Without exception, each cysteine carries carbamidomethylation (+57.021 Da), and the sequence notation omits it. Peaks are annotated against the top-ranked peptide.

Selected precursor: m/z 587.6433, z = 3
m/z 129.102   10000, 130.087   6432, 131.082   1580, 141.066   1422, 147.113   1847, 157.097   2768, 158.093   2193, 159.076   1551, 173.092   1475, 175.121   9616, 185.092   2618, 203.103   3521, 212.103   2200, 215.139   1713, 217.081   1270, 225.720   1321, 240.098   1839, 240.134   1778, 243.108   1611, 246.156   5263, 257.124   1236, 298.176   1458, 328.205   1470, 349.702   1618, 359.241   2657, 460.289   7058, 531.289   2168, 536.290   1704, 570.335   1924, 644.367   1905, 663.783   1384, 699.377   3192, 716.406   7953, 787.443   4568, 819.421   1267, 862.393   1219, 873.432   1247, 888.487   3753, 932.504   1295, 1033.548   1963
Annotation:
* 158.093 = y1-NH3
* 173.092 = AT internal
* 175.121 = y1
* 185.092 = b2-H2O
* 203.103 = b2
* 215.139 = TL internal
* 246.156 = y2
* 257.124 = QQ internal
* 298.176 = b3-H2O
* 349.702 = y6-H2O 2+
* 359.241 = y3
* 460.289 = y4
* 570.335 = y5-H2O
* 699.377 = y6-NH3
* 716.406 = y6
* 787.443 = y7
* 873.432 = b8
* 888.487 = y8
Interpretation: TTLEKNDATAQQTLAR
Certainty: 99%
Lower-ranked matches: none close
Modifications: none
Chemical formula: C72H125N23O28
Precursor mass error: +0.9 ppm
Share of listed intensity explained: 56%
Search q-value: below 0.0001
Stretches of unproven order: L3-A8

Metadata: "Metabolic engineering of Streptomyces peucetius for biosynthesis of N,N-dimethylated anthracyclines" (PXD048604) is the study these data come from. Taxonomy: Streptomyces peucetius subsp. caesius. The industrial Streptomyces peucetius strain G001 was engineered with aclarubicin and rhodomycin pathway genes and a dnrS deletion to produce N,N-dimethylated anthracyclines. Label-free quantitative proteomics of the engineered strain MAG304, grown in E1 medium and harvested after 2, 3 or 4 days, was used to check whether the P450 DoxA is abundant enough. Proteins were subjected to digestion with trypsin. Instrument: Q Exactive HF (fragmentation by HCD).